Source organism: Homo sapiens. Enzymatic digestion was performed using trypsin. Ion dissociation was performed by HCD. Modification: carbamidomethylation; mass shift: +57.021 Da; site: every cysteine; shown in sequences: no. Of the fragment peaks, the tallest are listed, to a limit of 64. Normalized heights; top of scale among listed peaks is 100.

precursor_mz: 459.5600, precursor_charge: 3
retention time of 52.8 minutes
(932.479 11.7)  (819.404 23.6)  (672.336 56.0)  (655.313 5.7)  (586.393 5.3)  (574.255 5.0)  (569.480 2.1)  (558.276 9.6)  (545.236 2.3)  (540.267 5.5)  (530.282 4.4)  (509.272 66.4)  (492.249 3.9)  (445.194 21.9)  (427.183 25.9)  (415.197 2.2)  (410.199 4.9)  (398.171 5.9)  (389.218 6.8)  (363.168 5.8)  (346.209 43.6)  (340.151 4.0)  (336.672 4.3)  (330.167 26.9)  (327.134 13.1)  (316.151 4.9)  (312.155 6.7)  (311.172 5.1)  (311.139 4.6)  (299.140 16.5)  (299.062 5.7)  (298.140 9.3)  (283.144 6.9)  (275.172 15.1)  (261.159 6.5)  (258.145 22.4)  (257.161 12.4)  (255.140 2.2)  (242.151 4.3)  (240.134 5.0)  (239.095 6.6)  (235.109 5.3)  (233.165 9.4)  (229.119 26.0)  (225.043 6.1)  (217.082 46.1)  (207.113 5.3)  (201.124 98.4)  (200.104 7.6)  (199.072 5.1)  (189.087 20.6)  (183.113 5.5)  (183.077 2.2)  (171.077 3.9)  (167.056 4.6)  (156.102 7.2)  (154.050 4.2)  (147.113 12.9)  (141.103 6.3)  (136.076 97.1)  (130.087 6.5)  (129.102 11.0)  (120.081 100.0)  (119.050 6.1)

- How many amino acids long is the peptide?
  11 amino acid residues.

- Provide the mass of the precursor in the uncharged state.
  Computed: 1375.658 Da. Method: (m/z − 1.00728) × 3.

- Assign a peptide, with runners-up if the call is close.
  #1 N[Deamidated]ISELFYYAQK | very likely

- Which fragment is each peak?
  120.08 = imm(F) | 129.10 = y1-H2O | 130.09 = y1-NH3 | 136.08 = imm(Y) | 147.11 = y1 | 189.09 = int(SE-CO) | 199.07 = int(SE-H2O) | 200.10 = int(AQ) | 201.12 = a2 | 207.11 = int(YA-CO) | 217.08 = int(SE) | 229.12 = b2 | 233.17 = int(LF-CO) | 235.11 = int(YA) | 255.14 = y4++ | 257.16 = y2-H2O | 258.15 = y2-NH3 | 261.16 = int(LF) | 275.17 = y2 | 283.14 = int(FY-CO) | 298.14 = b3-H2O | 299.14 = int(YY-CO) | 311.14 = int(FY) | 312.16 = int(ISE-H2O) | 316.15 = b3 | 327.13 = int(YY) | 330.17 = int(ISE) | 336.67 = y5++ | 346.21 = y3 | 363.17 = int(YAQ) | 398.17 = int(YYA) | 427.18 = b4-H2O | 445.19 = b4 | 492.25 = y4-NH3 | 509.27 = y4 | 530.28 = a5 | 540.27 = b5-H2O | 545.24 = int(FYYA) | 558.28 = b5 | 655.31 = y5-NH3 | 672.34 = y5 | 819.40 = y6

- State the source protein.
  Mitochondrial Rho GTPase 1 (RHOT1, Q8IXI2), residues 154 to 164; the same sequence is also encoded elsewhere (other genes: 1).